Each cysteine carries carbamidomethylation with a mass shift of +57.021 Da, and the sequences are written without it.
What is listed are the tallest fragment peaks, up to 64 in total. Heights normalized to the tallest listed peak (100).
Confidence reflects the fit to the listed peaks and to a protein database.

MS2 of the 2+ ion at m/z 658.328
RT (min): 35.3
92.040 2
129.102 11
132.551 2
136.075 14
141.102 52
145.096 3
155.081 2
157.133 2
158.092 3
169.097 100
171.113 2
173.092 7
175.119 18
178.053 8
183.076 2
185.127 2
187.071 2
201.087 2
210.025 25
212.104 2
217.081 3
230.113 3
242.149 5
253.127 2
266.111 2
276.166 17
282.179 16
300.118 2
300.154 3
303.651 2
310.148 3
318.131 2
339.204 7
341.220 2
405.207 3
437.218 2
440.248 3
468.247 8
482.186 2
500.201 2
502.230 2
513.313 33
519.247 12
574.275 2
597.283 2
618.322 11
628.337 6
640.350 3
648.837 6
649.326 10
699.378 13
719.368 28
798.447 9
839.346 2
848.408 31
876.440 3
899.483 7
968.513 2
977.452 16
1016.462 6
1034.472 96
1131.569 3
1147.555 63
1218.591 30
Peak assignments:
175.12,y1 +R
513.31,y4 +PQI
628.34,y5 +D
699.38,y6 +A
798.45,y7 +V
899.48,y8 +T
201.09,b2 +EA
158.09,y1-NH3
183.08,b2-H2O
500.20,b5-H2O
173.09,a2
649.33,parent-H2O++
Proposed sequence: EATDTVADPQIR
Certainty: 0.98
Calculated monoisotopic mass: 1314.6416 Da | Matched intensity: 15% | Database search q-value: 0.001 | Protein match: Carbon monoxide dehydrogenase medium subunit (RAM_09500, A0A9R0NTP0) | Protein positions: 96-107 | Species: Amycolatopsis mediterranei | Precursor neutral mass: 1314.641 Da | Stretches of unproven order: E1-A2, T3-D4, P9-I11
Further peaks fit a co-eluting peptide: PALGEETVNETR [z=2] - b2 169.10, y2 276.17, b3 282.18, b4 339.20, y3 405.21, b5 468.25, y5 618.32, y6 719.37, y7 848.41, y8 977.45, y9 1034.47, y10 1147.56, y11 1218.59

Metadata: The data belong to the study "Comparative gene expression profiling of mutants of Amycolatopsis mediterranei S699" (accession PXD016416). The sample is from Amycolatopsis mediterranei S699. Experimental condition: material: cells. Proteolysis: trypsin. The instrument was Q Exactive.